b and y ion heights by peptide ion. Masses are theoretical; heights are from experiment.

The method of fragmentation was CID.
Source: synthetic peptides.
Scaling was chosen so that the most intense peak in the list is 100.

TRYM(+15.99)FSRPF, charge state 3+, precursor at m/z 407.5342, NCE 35
166.086(3%) "y1"
210.124(1%) "y3++"
211.113(1%) "b3++"
253.640(4%) "y4++"
258.156(27%) "b2"
263.139(7%) "y2"
284.631(36%) "b4++"
327.174(10%) "y5++"
358.165(16%) "b5++"
400.692(2%) "y6++"
401.681(11%) "b6++"
419.240(14%) "y3"
421.219(20%) "b3"
479.732(9%) "b7++"
482.223(100%) "y7++"
506.272(44%) "y4"
528.258(3%) "b8++"
560.274(5%) "y8++"
568.255(20%) "b4"
653.341(38%) "y5"
715.323(2%) "b5"
800.376(1%) "y6"
802.355(1%) "b6"

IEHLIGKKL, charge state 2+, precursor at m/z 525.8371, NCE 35
223.160(2%) "y4++"
243.134(9%) "b2"
247.142(1%) "b4++"
260.197(19%) "y2"
332.195(1%) "b6++"
336.244(1%) "y6++"
380.193(25%) "b3"
388.292(3%) "y3"
396.242(9%) "b7++"
404.774(81%) "y7++"
445.313(21%) "y4"
460.290(100%) "b8++"
469.295(60%) "y8++"
493.277(33%) "b4"
558.397(27%) "y5"
606.361(27%) "b5"
663.382(7%) "b6"
671.481(19%) "y6"
791.477(19%) "b7"
808.540(22%) "y7"
919.572(2%) "b8"
937.583(4%) "y8"

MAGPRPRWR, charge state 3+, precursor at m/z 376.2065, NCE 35
175.119(23%) "y1"
181.103(1%) "y2++"
203.085(7%) "b2"
257.134(1%) "b5++"
259.153(1%) "y3++"
260.106(3%) "b3"
307.680(6%) "y4++"
357.159(10%) "b4"
361.198(27%) "y2"
383.711(7%) "b7++"
385.730(2%) "y5++"
434.257(9%) "y6++"
462.767(70%) "y7++"
476.750(7%) "b8++"
498.286(100%) "y8++"
513.260(5%) "b5"
517.299(1%) "y3"
610.313(1%) "b6"
614.352(1%) "y4"
766.414(1%) "b7"
770.453(1%) "y5"

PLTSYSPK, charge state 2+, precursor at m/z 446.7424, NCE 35
147.113(1%) "y1"
211.144(21%) "b2"
244.166(4%) "y2"
291.150(1%) "y5++"
312.192(6%) "b3"
331.198(2%) "y3"
341.674(1%) "y6++"
398.216(1%) "y7++"
399.224(1%) "b4"
494.261(3%) "y4"
562.287(1%) "b5"
581.293(12%) "y5"
649.319(2%) "b6"
682.341(100%) "y6"
746.372(1%) "b7"
795.425(13%) "y7"

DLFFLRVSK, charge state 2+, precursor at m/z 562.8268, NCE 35
229.118(18%) "b2"
234.145(6%) "y2"
245.161(1%) "y4++"
301.703(1%) "y5++"
333.213(5%) "y3"
375.237(6%) "y6++"
376.187(18%) "b3"
396.724(1%) "b6++"
446.258(1%) "b7++"
448.771(100%) "y7++"
489.314(20%) "y4"
489.774(20%) "b8++"
505.313(79%) "y8++"
523.255(8%) "b4"
602.398(43%) "y5"
636.339(2%) "b5"
749.467(80%) "y6"
792.440(11%) "b6"
891.509(15%) "b7"
896.535(43%) "y7"
978.541(17%) "b8"

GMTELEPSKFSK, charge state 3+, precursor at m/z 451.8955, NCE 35
147.113(1%) "y1"
189.069(5%) "b2"
191.110(1%) "y3++"
255.158(1%) "y4++"
290.117(2%) "b3"
347.200(9%) "y6++"
381.213(1%) "y3"
411.721(3%) "y7++"
419.159(1%) "b4"
468.263(10%) "y8++"
487.237(1%) "b9++"
509.308(1%) "y4"
532.785(9%) "y9++"
560.771(1%) "b10++"
583.309(100%) "y10++"
596.340(1%) "y5"
604.287(1%) "b11++"
648.829(1%) "y11++"
661.286(5%) "b6"
693.393(1%) "y6"
758.339(1%) "b7"
822.436(1%) "y7"
845.371(1%) "b8"

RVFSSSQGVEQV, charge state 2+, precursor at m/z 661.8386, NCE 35
246.145(8%) "y2"
256.177(2%) "b2"
375.187(20%) "y3"
403.245(10%) "b3"
425.214(2%) "b8++"
474.749(12%) "b9++"
490.277(7%) "b4"
531.277(13%) "y5"
539.270(25%) "b10++"
577.309(10%) "b5"
603.299(85%) "b11++"
664.341(1%) "b6"
746.368(6%) "y7"
792.400(27%) "b7"
833.400(4%) "y8"
849.421(7%) "b8"
920.432(7%) "y9"
948.490(100%) "b9"
1067.500(3%) "y10"
1077.532(33%) "b10"
1166.569(1%) "y11"
1205.591(1%) "b11"

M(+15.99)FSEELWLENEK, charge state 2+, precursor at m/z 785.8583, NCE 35
276.155(3%) "y2"
295.111(26%) "b2"
382.143(8%) "b3"
390.198(36%) "y3"
466.248(1%) "y7++"
511.186(8%) "b4"
519.241(54%) "y4"
595.290(1%) "y9++"
632.325(99%) "y5"
638.806(1%) "y10++"
640.228(20%) "b5"
712.341(1%) "y11++"
753.312(58%) "b6"
818.404(100%) "y6"
931.488(45%) "y7"
939.392(39%) "b7"
1052.476(32%) "b8"
1060.531(30%) "y8"
1181.518(29%) "b9"
1189.573(28%) "y9"
1276.606(57%) "y10"
1295.561(4%) "b10"
1423.674(3%) "y11"
1424.604(8%) "b11"

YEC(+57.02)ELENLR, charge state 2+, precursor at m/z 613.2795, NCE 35
175.119(1%) "y1"
266.148(2%) "y4++"
288.203(7%) "y2"
293.113(27%) "b2"
322.690(1%) "y5++"
387.211(1%) "y6++"
402.246(22%) "y3"
453.144(17%) "b3"
467.227(54%) "y7++"
531.289(42%) "y4"
582.186(12%) "b4"
644.373(34%) "y5"
695.271(12%) "b5"
773.415(33%) "y6"
824.313(9%) "b6"
933.446(100%) "y7"
938.356(3%) "b7"
1051.440(4%) "b8"
1062.488(3%) "y8"